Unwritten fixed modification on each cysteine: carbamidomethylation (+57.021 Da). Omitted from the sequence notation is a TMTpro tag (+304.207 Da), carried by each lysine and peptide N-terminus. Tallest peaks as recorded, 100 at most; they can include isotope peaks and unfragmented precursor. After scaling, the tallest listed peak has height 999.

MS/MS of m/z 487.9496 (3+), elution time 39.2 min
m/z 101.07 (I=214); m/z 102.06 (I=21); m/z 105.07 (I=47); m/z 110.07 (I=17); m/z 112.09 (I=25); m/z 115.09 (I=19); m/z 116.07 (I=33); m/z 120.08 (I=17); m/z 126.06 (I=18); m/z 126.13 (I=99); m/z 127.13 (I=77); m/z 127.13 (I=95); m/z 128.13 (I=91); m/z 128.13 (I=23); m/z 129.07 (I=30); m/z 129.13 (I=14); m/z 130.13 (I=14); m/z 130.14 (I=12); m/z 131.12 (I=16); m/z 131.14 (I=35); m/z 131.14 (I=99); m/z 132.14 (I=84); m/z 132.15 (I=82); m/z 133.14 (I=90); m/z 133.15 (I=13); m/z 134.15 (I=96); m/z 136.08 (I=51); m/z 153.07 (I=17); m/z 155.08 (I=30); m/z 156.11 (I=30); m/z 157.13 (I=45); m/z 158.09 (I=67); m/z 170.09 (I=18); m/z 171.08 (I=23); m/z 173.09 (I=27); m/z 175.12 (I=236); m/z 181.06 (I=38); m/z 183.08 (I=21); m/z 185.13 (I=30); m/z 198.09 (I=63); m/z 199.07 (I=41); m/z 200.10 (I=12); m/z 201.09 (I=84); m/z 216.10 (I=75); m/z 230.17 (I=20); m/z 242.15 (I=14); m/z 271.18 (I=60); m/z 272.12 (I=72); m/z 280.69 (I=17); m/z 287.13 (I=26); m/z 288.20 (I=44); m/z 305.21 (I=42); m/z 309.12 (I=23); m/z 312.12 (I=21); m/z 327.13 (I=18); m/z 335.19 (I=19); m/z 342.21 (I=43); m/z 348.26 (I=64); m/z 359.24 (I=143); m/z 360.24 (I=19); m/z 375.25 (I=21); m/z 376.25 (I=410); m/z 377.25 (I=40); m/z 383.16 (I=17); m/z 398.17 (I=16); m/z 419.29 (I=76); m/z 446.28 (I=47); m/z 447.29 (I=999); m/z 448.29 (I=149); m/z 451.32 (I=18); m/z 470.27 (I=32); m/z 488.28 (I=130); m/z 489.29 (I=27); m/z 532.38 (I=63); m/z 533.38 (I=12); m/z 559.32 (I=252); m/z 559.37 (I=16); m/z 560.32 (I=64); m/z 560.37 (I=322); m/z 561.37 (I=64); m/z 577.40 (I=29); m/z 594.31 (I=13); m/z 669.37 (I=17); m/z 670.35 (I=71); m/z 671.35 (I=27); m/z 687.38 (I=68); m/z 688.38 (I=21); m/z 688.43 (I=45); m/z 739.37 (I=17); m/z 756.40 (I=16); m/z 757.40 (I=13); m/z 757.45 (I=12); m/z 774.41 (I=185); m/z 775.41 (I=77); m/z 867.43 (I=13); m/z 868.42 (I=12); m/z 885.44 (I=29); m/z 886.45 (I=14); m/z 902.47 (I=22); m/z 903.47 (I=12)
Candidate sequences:
- AALQSQAEALR [0.99]
Formula: C56[13C]7H109N17[15N]2O20
Error: -0.1 ppm
Bonds covered: 9 of 10
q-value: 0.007
Source protein: Immunity-related GTPase family Q protein (IRGQ, Q8WZA9)
Protein positions: 166-176
Precursor neutral mass: 1460.827 Da
Order taken from the database: A7-E8
Peak labels:
101.07	Q immonium
102.06	E immonium
112.09	R-NH3 immonium
126.13	tag reporter
127.13	tag reporter
127.13	tag reporter
128.13	tag reporter
128.13	tag reporter
129.13	tag reporter
130.13	tag reporter
130.14	tag reporter
131.14	tag reporter
131.14	tag reporter
132.14	tag reporter
132.15	tag reporter
133.14	tag reporter
133.15	tag reporter
134.15	tag reporter
157.13	internal-AL-CO
158.09	y1-NH3
173.09	internal-AE-CO
175.12	y1
183.08	internal-AE-H2O
185.13	internal-AL
198.09	internal-QS-H2O
200.10	internal-QA
201.09	internal-AE
216.10	internal-QS
242.15	internal-LQ
271.18	y2-NH3
272.12	internal-AEA
287.13	internal-SQA
288.20	y2
305.21	cleaved tag
335.19	y6-H2O^2+
342.21	y3-NH3
348.26	a1
359.24	y3
360.24	y3 isotope
376.25	b1
377.25	b1 isotope
419.29	a2
447.29	b2
448.29	b2 isotope
470.27	y4-H2O
532.38	a3
533.38	a3 isotope
559.32	y5
560.32	y5 isotope
560.37	b3
561.37	b3 isotope
669.37	y6-H2O
670.35	y6-NH3
671.35	y6-NH3 isotope
687.38	y6
688.38	y6 isotope
688.43	b4
756.40	y7-H2O
757.40	y7-H2O isotope
757.45	b5-H2O
774.41	y7
775.41	y7 isotope
885.44	y8-NH3
886.45	y8-NH3 isotope
902.47	y8
903.47	y8 isotope

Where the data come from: The sample was prepared from Homo sapiens. enzyme=trypsin. These are HCD spectra acquired on Q Exactive.